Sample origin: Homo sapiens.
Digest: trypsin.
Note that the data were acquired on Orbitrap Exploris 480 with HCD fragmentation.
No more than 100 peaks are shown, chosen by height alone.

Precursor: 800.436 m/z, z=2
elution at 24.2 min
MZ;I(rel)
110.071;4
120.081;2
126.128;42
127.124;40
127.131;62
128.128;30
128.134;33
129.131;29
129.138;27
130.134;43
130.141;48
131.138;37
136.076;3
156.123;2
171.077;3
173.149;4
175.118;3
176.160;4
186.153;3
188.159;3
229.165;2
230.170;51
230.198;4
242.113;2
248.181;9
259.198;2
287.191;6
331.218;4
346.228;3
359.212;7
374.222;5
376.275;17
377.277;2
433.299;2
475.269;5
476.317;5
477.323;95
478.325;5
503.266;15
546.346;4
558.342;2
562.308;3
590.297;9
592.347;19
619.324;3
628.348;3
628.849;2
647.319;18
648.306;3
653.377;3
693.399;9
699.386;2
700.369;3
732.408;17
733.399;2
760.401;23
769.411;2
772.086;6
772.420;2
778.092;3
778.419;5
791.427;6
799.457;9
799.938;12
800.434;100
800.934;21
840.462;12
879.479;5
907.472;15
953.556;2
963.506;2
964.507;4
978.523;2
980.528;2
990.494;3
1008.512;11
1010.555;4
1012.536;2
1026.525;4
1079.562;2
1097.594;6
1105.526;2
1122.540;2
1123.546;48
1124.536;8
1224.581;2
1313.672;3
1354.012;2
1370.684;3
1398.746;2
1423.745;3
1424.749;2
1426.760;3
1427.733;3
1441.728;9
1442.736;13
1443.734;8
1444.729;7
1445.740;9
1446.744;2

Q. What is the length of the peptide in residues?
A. Residue count: 11.

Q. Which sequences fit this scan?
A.
1. (+229.16)-GSESGIFTN(+0.98)TK(+229.16) (confidence 0.99)

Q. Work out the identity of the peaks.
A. 120.081 immonium F; 126.128 tag reporter; 127.124 tag reporter; 127.131 tag reporter; 128.128 tag reporter; 128.134 tag reporter; 129.131 tag reporter; 129.138 tag reporter; 130.134 tag reporter; 130.141 tag reporter; 131.138 tag reporter; 230.170 whole tag; 259.198 a1; 287.191 b1; 346.228 a2; 374.222 b2; 376.275 y1; 377.277 y1 isotope; 475.269 a3; 477.323 y2; 478.325 y2 isotope; 503.266 b3; 590.297 b4; 592.347 y3; 619.324 a5; 647.319 b5; 693.399 y4; 732.408 a6; 760.401 b6; 791.427 p-H2O(2+); 800.434 p(2+); 800.934 p(2+) isotope; 840.462 y5; 879.479 a7; 907.472 b7; 953.556 y6; 980.528 a8; 990.494 b8-H2O; 1008.512 b8; 1010.555 y7; 1097.594 y8; 1105.526 b9-H2O; 1123.546 b9; 1224.581 b10; 1313.672 y10

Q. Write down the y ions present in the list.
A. y1, y2, y3, y4, y5, y6, y7, y8 and y10.

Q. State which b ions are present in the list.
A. b1, b2, b3, b4, b5, b6, b7, b8, b9 and b10.